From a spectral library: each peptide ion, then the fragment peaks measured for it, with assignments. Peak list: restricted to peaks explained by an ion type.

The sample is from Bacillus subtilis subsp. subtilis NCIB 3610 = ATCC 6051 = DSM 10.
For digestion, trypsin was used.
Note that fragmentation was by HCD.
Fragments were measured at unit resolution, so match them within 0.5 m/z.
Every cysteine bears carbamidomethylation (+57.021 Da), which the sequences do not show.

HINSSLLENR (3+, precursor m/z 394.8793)
223.15	46	a2
251.18	44	b2
272.15	28	y2-NH3
289.22	55	y2
347.18	26	b3-H2O
383.14	22	b7^2+
418.18	83	y3
419.16	19	y3 iso1
434.10	23	b4-H2O
452.17	17	b4
521.21	29	b5-H2O
522.15	13	b5-H2O iso1
531.23	100	y4
532.26	26	y4 iso1
539.15	25	b5
540.17	8	b5 iso1
644.29	22	y5
645.19	10	y5 iso1
Estimated probability: 99%